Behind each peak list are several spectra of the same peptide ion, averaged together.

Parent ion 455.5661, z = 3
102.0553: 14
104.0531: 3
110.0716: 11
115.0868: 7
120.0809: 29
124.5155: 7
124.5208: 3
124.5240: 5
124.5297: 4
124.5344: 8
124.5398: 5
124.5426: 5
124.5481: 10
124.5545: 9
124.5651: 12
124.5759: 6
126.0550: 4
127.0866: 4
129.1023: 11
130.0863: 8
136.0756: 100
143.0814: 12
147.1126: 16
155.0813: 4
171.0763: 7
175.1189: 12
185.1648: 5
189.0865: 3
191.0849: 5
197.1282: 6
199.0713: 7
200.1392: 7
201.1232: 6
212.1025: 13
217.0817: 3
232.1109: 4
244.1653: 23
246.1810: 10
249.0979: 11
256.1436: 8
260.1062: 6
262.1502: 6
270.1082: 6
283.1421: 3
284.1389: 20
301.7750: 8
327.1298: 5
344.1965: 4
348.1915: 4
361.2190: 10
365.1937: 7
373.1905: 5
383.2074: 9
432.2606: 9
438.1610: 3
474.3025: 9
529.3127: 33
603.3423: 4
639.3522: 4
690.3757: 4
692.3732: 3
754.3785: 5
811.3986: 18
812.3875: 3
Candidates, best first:
  SMNIAASSELVSR | 90%
Monoisotopic mass: 1363.6766 Da; Taxon: Escherichia coli; Order not shown by the fragments: S1-S7
Identified fragments:
  175.1189 y(1)
  262.1502 y(2)
  361.2190 y(3)
  474.3025 y(4)
  603.3423 y(5)
  690.3757 y(6)
  344.1965 y(3)-NH3
  191.0849 a(2)
  102.0553 E immonium
  104.0531 M immonium

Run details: Species: Escherichia coli. Fragmentation was done with HCD.